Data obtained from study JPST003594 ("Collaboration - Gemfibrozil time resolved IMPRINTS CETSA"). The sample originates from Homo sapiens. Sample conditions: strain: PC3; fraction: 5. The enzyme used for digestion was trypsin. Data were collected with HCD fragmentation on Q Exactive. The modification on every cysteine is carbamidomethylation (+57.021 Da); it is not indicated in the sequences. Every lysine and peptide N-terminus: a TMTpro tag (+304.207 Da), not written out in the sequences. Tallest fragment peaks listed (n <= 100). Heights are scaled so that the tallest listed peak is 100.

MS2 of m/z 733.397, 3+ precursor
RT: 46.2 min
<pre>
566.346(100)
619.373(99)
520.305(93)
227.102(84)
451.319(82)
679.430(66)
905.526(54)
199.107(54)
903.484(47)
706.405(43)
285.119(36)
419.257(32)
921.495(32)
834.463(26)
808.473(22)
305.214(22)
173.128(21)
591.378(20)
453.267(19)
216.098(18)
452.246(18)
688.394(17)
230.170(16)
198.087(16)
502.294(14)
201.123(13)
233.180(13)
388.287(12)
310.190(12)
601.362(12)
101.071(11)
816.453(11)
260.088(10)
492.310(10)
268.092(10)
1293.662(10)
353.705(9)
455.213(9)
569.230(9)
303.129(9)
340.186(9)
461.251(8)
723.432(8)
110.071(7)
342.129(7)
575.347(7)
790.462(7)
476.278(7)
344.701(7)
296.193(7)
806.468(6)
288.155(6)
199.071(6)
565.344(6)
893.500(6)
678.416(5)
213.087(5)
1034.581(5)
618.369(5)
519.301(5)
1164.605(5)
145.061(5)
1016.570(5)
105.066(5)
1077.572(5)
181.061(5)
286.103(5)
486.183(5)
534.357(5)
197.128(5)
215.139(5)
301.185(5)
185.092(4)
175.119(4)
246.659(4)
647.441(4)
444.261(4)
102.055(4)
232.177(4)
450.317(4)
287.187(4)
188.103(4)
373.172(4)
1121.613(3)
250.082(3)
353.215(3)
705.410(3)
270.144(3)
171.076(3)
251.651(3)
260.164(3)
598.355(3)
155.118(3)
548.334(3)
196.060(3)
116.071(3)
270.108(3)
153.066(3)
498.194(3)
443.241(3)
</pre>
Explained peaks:
451.319  y1
566.346  y2
679.430  y3
808.473  y4
905.526  y5
453.267  y5^2
1077.572  y7
1164.605  y8
419.257  b1
520.305  b2
619.373  b3
706.405  b4
834.463  b5
921.495  b6
1034.581  b7
1121.613  b8
1293.662  b10
548.334  y2-H2O
790.462  y4-H2O
444.261  y5-H2O^2
502.294  b2-H2O
601.362  b3-H2O
688.394  b4-H2O
816.453  b5-H2O
903.484  b6-H2O
1016.570  b7-H2O
492.310  a2
591.378  a3
806.468  a5
893.500  a6
145.061  int SG
173.128  int TV-CO
185.092  int DP-CO
188.103  int SQ-CO
198.087  int SQ-H2O
199.107  int PE-CO
201.123  int TV
213.087  int DP
216.098  int SQ
227.102  int PE
260.088  int SGD
270.108  int GDP
270.144  int TVS-H2O
285.119  int SQS-H2O
288.155  int TVS
303.129  int SQS
340.186  int PEI
342.129  int DPE
373.172  int ISGD
455.213  int DPEI
101.071  imm. Q
102.055  imm. E
305.214  tag ion
Call: NTVSQSISGDPEIDK - confident
Monoisotopic mass: 2197.1723 Da
Intensity explained: 81%
Backbone bonds with an ion: 13 of 14
Source protein: Eukaryotic translation initiation factor 2A (EIF2A, Q9BY44)
Residues: 521-535
Precursor neutral mass: 2197.169 Da
Residues the ladder does not order: G9-D10